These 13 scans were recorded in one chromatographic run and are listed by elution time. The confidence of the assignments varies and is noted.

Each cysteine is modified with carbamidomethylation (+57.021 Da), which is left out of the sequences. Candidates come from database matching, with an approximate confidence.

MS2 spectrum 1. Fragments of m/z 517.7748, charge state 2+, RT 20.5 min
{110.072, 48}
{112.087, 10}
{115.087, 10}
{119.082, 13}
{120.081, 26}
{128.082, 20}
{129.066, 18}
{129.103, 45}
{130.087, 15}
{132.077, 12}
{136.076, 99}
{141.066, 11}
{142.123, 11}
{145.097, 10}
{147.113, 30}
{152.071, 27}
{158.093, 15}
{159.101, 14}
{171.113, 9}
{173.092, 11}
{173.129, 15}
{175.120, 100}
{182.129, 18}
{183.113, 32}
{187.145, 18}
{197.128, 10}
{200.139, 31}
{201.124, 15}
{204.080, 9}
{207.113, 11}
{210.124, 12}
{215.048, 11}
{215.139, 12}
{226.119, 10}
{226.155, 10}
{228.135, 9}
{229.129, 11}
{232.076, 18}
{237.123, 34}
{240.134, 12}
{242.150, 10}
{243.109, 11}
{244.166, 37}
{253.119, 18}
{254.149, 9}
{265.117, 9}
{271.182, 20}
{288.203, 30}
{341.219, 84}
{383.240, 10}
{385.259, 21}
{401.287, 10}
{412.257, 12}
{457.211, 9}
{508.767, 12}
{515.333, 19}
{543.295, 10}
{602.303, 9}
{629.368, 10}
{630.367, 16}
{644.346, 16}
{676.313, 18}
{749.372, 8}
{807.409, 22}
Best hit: QVYTMAPPK (confidence 99%)
Mods: none
Ions assigned: Imm-Y 136.076; y3 341.219; y1-H2O 129.103; y2 244.166; a2 200.139; y1 147.113; y7 807.409; b6-H2O 676.313; y6 644.346; y1-NH3 130.087; parent-H2O 2+ 508.767; b2-H2O 210.124; y4 412.257; y5 543.295; y2-H2O 226.155; b2 228.135

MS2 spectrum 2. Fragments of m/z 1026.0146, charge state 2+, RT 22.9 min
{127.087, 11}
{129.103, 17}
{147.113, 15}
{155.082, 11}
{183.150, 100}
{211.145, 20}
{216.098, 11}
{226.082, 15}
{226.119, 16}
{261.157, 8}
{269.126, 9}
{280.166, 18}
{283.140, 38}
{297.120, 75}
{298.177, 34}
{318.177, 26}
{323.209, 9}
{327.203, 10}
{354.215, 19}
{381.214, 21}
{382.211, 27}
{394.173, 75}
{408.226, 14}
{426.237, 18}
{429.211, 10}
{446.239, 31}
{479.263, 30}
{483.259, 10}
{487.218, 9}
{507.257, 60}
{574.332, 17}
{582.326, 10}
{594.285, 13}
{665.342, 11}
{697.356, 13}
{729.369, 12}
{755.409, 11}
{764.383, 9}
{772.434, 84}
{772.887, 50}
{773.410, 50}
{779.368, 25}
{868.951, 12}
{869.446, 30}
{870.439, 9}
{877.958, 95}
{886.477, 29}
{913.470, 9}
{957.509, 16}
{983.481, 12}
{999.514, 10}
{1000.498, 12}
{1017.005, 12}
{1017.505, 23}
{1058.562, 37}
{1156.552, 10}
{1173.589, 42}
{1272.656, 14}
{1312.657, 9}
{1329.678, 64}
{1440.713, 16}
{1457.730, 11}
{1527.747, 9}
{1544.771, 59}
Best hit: AN[-17.0265]GAPISQGVDTANPTKQGNK (confidence 70%)
Ions assigned: int. PI-CO 183.150; y17 2+ 877.958; y7 772.434; b4 297.120; b5 394.173; y13 1329.678; b6 507.257; y15 1544.771; y15 2+ 772.887; y11 1173.589; int. ANP 283.140; y10 1058.562; int. PIS 298.177; y4 446.239; a6 479.263; y8-NH3 869.446; y8 886.477; y3 318.177; b9 779.368; parent-NH3 2+ 1017.505; int. PI 211.145; int. PISQ 426.237; int. PIS-H2O 280.166; y1-H2O 129.103; y5 574.332; y9 957.509; y14-NH3 1440.713; int. GAP 226.119; y1 147.113; b3 226.082; y12 1272.656; b7 594.285; y14 2+ 729.369; y17-H2O 2+ 868.951; parent-H2O 2+ 1017.005; y7-NH3 755.409; int. SQ 216.098; y13 2+ 665.342; y14 1457.730; y4-NH3 429.211; int. PISQG 483.259; y11-NH3 1156.552; int. PISQGV 582.326; int. PTK 327.203; y18 2+ 913.470; a4 269.126; y13-NH3 1312.657; y15-NH3 1527.747; y2 261.157

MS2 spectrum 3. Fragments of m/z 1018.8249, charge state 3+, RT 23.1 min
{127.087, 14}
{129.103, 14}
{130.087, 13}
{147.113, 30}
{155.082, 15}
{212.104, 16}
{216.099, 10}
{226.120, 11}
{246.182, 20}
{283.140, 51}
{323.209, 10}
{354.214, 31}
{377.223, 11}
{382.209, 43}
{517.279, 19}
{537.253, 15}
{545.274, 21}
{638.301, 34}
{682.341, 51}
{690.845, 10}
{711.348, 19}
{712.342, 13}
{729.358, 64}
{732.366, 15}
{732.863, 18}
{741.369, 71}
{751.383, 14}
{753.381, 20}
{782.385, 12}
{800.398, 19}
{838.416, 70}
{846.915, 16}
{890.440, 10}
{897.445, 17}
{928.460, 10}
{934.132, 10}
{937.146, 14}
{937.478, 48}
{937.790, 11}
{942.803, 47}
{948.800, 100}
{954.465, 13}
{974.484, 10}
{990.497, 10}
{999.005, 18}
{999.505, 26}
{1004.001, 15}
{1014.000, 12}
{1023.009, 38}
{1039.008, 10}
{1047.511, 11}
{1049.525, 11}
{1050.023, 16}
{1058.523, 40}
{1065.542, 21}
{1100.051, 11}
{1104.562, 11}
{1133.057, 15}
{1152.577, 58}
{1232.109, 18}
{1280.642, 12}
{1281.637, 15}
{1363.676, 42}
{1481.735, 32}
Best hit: GSVEFRNGQLVVDNHEISVYQCKEPK, carrying a sodium ion in place of a proton (+21.982 Da) at an undetermined site (confidence 30%); alternatively M[+15.9949]FVLDEADEMLSRGFKDQIYDIFQK (confidence 5%)
More than one peptide fits the precursor and some of the fragments.
Ions assigned for the first candidate: y11-NH3 2+ 682.341; y11-NH3 1363.676; y1 147.113; y19 2+ 1133.057; y1-H2O 129.103; y1-NH3 130.087; b13 2+ 712.342; b3-H2O 226.120; y23 3+ 937.790; y11 2+ 690.845

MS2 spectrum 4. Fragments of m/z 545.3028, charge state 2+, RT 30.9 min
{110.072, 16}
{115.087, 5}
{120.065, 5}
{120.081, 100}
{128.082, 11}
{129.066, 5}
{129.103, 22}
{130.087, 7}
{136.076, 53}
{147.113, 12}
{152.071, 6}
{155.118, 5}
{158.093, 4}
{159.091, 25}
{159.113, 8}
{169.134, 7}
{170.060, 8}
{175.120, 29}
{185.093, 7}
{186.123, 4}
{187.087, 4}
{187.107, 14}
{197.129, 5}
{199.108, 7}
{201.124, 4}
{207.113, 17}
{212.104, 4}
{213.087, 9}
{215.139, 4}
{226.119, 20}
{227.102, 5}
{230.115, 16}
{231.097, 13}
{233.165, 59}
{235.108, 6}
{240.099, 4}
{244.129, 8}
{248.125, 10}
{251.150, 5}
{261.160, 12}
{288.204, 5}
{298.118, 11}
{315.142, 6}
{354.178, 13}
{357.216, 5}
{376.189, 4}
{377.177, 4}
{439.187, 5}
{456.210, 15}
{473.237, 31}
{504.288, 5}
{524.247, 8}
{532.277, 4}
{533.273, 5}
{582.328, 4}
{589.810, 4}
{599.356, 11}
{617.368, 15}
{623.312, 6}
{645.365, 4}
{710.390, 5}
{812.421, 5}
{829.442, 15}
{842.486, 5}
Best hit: FLDKLPQQT (confidence 99%)
Mods: none
Taxon: Homo sapiens
Ions assigned: Imm-F 120.081; a2 233.165; y4 473.237; int. PQ 226.119; y2-H2O 230.115; b5 617.368; y7 829.442; y4-NH3 456.210; y2-NH3 231.097; int. PQQ 354.178; b2 261.160; b5-H2O 599.356; y2 248.125; b4-NH3 2+ 244.129; b7 842.486; y7-NH3 812.421; b4 504.288; int. LDK 357.216; y1 120.065; b3 376.189

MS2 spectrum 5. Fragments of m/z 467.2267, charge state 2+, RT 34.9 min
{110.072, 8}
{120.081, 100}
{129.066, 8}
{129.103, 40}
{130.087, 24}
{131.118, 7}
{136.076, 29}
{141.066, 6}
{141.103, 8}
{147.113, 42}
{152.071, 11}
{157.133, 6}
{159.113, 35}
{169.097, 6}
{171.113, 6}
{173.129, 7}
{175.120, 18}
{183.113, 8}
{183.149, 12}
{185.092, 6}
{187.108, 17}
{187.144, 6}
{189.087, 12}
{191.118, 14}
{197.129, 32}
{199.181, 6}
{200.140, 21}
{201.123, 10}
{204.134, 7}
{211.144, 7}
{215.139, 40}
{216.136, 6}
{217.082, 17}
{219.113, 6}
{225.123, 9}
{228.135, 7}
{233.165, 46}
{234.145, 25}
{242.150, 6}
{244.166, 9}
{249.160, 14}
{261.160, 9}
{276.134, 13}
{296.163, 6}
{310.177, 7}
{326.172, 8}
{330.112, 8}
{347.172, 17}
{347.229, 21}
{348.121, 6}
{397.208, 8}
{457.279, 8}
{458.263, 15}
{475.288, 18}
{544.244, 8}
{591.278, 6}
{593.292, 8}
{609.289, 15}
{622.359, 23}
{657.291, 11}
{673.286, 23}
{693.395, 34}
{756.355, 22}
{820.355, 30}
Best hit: LFEM[+31.9898]AYK (confidence 90%)
Mods: dioxidation on M4
Taxon: Homo sapiens
Ions assigned: Imm-F 120.081; a2 233.165; y1 147.113; y1-H2O 129.103; y6 820.355; Imm-Y 136.076; y1-NH3 130.087; y5 673.286; b2 261.160; y4 544.244; y2 310.177

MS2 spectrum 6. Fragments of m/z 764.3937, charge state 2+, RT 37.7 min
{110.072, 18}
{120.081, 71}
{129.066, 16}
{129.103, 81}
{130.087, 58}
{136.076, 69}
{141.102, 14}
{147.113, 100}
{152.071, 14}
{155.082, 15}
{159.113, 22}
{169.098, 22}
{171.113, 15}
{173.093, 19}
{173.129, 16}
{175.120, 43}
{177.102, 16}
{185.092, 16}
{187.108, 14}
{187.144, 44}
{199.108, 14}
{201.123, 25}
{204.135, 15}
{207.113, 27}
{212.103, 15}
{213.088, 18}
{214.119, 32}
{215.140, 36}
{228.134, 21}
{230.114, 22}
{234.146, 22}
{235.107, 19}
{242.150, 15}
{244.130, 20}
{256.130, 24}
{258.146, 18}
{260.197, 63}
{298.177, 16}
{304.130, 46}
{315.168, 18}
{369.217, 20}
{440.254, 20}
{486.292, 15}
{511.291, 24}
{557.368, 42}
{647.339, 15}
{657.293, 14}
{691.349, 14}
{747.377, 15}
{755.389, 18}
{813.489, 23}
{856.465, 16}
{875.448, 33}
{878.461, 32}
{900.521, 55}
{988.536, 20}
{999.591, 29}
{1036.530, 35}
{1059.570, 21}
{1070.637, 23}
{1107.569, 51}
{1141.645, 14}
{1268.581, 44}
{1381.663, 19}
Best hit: FSSVAGTPEIQELK + a sodium ion in place of a proton (+21.982 Da) (site open) (confidence 90%)
Taxon: Homo sapiens
Ions assigned: y1 147.113; y1-H2O 129.103; Imm-F 120.081; y2 260.197; y1-NH3 130.087; y10 1107.569; b3-H2O 304.130; b12 1268.581; y9 1036.530; y7 878.461; a2 207.113; int. GTP 256.130; int. AGT 230.114; int. VAG 228.134; b13 1381.663; b2 235.107; int. SVAG 315.168; int. SVA 258.146; parent-H2O 2+ 755.389; int. AGT-H2O 212.103; y12 2+ 647.339

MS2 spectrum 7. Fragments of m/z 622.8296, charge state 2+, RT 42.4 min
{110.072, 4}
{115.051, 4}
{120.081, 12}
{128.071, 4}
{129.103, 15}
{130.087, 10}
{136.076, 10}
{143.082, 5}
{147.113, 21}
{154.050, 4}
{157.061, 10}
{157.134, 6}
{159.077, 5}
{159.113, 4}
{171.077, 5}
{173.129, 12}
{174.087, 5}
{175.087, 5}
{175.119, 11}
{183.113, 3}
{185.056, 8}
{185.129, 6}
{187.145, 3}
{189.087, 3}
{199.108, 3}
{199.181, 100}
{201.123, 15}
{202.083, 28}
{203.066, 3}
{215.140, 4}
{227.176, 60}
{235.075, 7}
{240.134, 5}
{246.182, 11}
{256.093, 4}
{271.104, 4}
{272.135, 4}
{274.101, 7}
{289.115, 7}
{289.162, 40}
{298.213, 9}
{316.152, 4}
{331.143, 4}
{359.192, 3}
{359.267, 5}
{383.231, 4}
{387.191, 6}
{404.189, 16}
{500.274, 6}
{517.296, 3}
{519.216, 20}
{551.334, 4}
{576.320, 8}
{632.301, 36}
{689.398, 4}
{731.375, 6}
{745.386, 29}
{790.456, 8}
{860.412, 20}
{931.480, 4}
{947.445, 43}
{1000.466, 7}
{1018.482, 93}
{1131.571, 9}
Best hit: LLASDLLDN[+0.9840]NR (confidence 99%)
Mods: deamidation on N9
Taxon: Homo sapiens
Ions assigned: a2 199.181; y9 1018.482; b2 227.176; y8 947.445; y2 289.162; y5 632.301; y6 745.386; y4 519.216; y7 860.412; y3 404.189; y1 175.119; b3 298.213; y10 1131.571; int. SD-H2O 185.056; int. ASD 274.101; y9-H2O 1000.466; int. LASD 387.191; int. LA 185.129; b5 500.274; int. LA-CO 157.134; int. AS 159.077; y2-NH3 272.135; int. SDL 316.152; int. ASD-H2O 256.093; int. SD 203.066

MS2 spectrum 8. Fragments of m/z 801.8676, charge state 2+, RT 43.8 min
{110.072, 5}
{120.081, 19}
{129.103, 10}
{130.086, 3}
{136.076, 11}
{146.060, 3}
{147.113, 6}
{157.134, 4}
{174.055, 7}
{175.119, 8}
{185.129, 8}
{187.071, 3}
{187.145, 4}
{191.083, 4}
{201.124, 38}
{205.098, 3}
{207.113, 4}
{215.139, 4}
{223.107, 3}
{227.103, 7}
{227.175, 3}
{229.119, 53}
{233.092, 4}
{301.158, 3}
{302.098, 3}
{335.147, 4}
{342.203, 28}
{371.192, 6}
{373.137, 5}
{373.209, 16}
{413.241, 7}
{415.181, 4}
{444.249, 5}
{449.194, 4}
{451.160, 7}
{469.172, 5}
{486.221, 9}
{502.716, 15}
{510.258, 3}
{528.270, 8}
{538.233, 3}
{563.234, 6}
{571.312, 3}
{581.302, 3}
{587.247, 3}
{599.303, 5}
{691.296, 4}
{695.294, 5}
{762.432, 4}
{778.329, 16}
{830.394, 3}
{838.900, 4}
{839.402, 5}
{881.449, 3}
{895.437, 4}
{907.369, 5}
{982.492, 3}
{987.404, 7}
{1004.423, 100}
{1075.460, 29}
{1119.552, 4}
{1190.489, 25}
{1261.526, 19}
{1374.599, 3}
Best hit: DILADAPESQNNCR (confidence 99%)
Mods: only the fixed ones
Taxon: Homo sapiens
Ions assigned: y8 1004.423; b2 229.119; a2 201.124; y9 1075.460; b3 342.203; y10 1190.489; y11 1261.526; y6 778.329; y8 2+ 502.716; b5 528.270; y1 175.119; int. LA 185.129; int. PE 227.103; y8-NH3 987.404; b4 413.241; y4 563.234; int. LADA 371.192; y7 907.369; b6 599.303; y5 691.296; y2 335.147; int. LA-CO 157.134; y3 449.194; a6 571.312; int. AD 187.071; y9 2+ 538.233; int. IL 227.175; b5-H2O 510.258; y12 1374.599

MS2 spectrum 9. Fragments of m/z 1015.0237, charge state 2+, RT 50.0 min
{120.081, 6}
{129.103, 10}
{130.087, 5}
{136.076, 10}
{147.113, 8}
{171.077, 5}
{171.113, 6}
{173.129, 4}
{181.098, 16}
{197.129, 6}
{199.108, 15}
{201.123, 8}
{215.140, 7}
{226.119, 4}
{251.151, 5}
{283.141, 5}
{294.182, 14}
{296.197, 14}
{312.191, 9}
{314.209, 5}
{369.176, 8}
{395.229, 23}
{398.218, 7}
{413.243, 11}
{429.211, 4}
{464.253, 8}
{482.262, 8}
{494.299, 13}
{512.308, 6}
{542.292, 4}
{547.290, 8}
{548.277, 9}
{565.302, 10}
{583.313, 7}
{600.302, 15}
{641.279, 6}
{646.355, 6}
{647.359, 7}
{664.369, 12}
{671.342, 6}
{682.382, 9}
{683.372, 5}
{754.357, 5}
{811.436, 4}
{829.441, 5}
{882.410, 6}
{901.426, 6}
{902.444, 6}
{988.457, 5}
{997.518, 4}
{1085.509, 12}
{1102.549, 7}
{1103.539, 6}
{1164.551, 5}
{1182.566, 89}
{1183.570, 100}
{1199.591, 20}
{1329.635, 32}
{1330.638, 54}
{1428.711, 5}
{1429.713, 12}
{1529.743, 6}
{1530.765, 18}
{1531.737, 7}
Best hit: no reliable match

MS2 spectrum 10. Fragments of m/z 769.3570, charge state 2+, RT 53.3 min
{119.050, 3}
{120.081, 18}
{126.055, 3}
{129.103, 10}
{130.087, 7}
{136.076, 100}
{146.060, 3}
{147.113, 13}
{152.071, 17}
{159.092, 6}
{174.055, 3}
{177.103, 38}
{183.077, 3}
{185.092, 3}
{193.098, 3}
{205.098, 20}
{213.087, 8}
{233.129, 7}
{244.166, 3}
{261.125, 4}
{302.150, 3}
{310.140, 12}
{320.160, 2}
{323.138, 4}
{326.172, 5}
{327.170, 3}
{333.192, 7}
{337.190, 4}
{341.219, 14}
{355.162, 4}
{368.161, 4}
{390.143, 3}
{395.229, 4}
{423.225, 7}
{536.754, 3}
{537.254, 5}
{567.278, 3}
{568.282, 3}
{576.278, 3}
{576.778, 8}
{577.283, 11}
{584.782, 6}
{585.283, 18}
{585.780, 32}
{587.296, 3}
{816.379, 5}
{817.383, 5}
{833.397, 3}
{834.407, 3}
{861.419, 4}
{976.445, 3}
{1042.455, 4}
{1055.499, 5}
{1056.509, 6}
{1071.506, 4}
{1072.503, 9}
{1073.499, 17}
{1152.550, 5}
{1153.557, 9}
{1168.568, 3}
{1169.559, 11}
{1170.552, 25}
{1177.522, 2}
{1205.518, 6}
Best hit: GFYPPDIYTEWK plus a sodium ion in place of a proton (+21.982 Da), site not determined (confidence 90%)
Ions assigned: Imm-Y 136.076; a2 177.103; y9 2+ 585.780; y9 1170.552; b2 205.098; Imm-F 120.081; y8 1073.499; y1 147.113; int. PPD 310.140; y1-H2O 129.103; int. PD 213.087; y9-H2O 2+ 576.778; y2 333.192; y1-NH3 130.087; int. PPDI 423.225; int. YP-CO 233.129; Imm-W 159.092; y8-H2O iso1 1056.509; b10 1205.518; y8 2+ 537.254; y9-H2O 1152.550; int. PDI 326.172; y8-H2O 1055.499; b3 368.161; y6 861.419; int. YP 261.125; int. PD-CO 185.092; y7 976.445; a10 1177.522

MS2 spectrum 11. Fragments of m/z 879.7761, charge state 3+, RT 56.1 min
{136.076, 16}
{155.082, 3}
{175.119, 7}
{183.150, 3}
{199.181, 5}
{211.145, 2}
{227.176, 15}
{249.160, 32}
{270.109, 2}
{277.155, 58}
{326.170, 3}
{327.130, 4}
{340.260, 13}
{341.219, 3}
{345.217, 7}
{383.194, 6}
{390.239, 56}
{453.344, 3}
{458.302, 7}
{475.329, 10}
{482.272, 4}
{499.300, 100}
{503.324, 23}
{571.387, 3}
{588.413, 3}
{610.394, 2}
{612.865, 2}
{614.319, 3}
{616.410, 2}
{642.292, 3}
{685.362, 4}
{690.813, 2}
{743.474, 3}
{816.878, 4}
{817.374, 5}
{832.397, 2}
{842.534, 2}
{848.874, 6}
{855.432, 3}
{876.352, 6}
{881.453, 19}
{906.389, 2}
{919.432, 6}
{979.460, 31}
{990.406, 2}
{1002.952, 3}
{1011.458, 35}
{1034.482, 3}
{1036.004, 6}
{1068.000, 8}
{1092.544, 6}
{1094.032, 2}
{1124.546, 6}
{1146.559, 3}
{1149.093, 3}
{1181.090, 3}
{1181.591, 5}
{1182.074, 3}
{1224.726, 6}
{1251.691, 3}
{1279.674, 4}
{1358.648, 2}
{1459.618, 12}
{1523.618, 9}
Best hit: LYILLPLDCGVPDNLSM[+15.9949]ADPNIR with a sodium ion in place of a proton (+21.982 Da); the site is not settled (confidence 90%)
Taxon: Homo sapiens
Ions assigned: y4 499.300; b2 277.155; b3 390.239; y18 2+ 1011.458; a2 249.160; y18-CH4SO 2+ 979.460; b4 503.324; Imm-Y 136.076; int. IL 227.176; int. ILL 340.260; a4 475.329; y19 2+ 1068.000; y1 175.119; y8 919.432; y20-CH4SO 2+ 1092.544; y20 2+ 1124.546; y15 2+ 848.874; y19-CH4SO 2+ 1036.004; int. IL-CO 199.181; y21 2+ iso1 1181.591; y15-CH4SO 2+ iso1 817.374; y6 685.362; y15-CH4SO 2+ 816.878; y4-NH3 482.272; int. DPN 327.130; y18-NH3 2+ 1002.952; a5 588.413; int. LP-CO 183.150; y8-CH4SO 855.432; y10 1146.559; y21 2+ 1181.090; int. PLD 326.170; y11 2+ 642.292; y12 2+ 690.813; b5 616.410; y7 832.397; int. LP 211.145; y16 2+ 906.389

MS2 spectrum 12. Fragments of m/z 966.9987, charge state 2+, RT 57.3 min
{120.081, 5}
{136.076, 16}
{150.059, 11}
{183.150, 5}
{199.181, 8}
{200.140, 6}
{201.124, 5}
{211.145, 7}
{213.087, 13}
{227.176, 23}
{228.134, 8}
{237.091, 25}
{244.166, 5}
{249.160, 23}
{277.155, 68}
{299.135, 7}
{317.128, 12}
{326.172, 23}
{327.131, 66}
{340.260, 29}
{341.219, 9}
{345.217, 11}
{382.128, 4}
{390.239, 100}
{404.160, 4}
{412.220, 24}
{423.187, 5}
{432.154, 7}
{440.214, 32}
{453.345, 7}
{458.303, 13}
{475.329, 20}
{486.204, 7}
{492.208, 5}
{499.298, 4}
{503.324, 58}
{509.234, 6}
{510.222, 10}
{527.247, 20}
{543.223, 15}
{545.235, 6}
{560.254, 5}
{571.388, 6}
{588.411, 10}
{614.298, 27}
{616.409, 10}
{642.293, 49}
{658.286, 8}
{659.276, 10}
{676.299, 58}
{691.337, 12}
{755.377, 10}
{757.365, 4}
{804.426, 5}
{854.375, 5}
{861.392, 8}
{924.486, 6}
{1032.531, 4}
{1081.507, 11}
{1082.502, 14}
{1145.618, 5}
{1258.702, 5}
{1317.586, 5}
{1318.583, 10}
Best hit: LYILLPLDCGVPDNLSM (confidence 90%)
Mods: only the fixed ones
Taxon: Homo sapiens
Ions assigned: b3 390.239; b2 277.155; int. PDN 327.131; y6 676.299; b4 503.324; int. PLDCGV 642.293; int. PDNL 440.214; int. ILL 340.260; y2 237.091; int. PLD 326.172; a2 249.160; a4 475.329; int. PDNLS 527.247; Imm-Y 136.076; int. PLDCG 543.223; int. CGV 317.128; y1 150.059; b5 616.409; y6-NH3 659.276; a5 588.411; y6-H2O 658.286; int. DCGV 432.154; int. PLDC 486.204; y12 1317.586

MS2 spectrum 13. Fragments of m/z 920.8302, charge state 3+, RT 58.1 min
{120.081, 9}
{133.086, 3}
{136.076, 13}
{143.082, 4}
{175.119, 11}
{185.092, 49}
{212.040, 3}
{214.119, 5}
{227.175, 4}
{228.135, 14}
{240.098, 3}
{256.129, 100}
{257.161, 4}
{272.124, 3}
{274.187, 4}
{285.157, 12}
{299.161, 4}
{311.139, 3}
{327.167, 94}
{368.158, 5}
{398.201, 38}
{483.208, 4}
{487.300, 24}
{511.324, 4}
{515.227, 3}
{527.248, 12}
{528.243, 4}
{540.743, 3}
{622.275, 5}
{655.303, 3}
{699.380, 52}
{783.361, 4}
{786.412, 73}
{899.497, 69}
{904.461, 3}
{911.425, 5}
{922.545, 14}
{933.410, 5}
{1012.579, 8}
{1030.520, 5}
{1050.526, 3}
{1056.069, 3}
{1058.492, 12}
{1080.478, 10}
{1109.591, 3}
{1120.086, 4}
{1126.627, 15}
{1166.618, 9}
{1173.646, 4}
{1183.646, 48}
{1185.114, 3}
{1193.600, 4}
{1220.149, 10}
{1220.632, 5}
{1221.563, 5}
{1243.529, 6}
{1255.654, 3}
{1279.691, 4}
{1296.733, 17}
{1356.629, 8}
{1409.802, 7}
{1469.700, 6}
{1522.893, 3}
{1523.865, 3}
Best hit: none found

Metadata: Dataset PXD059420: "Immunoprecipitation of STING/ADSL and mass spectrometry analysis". Organism: Homo sapiens. The study looks for proteins that interact with STING under hypoxia in a breast cancer cell line, using anti-Flag immunoprecipitation of Flag-STING followed by gel separation and LC-MS/MS. It also maps phosphorylation of purified ADSL by IKKβ in an in vitro kinase assay. Conditions of this sample: strain: BT-549; material: cells; genotype: Flag-STING expression; treatment: anti-Flag immunoprecipitation. The peptides come from proteins digested with trypsin. The measurements used LTQ Orbitrap Elite as the mass spectrometer and HCD for fragmentation.